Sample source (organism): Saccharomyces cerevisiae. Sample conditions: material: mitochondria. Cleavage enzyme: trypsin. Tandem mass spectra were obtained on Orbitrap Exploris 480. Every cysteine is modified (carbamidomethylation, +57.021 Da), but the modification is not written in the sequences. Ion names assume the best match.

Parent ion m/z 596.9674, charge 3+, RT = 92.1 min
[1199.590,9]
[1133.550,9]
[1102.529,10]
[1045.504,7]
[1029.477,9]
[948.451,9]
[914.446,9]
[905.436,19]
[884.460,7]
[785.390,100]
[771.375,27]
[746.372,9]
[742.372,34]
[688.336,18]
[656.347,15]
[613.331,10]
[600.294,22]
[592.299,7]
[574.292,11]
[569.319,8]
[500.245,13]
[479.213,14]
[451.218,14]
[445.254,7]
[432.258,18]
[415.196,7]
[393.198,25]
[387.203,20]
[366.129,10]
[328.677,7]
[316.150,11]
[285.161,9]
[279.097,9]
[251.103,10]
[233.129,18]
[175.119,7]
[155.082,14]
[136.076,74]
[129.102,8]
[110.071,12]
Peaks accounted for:
175.119 y1 +R
432.258 y4 +GIS
569.319 y5 +H
285.161 y5^2
656.347 y6 +S
328.677 y6^2
771.375 y7 +D
884.460 y8 +I
500.245 b4
613.331 b5 +L
742.372 b6 +E
905.436 b7 +Y
1133.550 b9 +ID
316.150 internal-IDS
479.213 internal-YIDS
110.071 H immonium
136.076 Y immonium
Sequences that fit: {"RLDDLEYIDSHGISR": "99%"}
Calculated monoisotopic mass: 1787.8802 Da
Precursor mass error: +0.1 ppm
Explained intensity: 45%
Backbone bonds with an ion: 9 of 14
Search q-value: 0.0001
Protein match: ABC1 family protein MCP2 (MCP2, Q06567)
Species: Saccharomyces cerevisiae
Order not fixed by the main ion series: R1-D4, G12-S14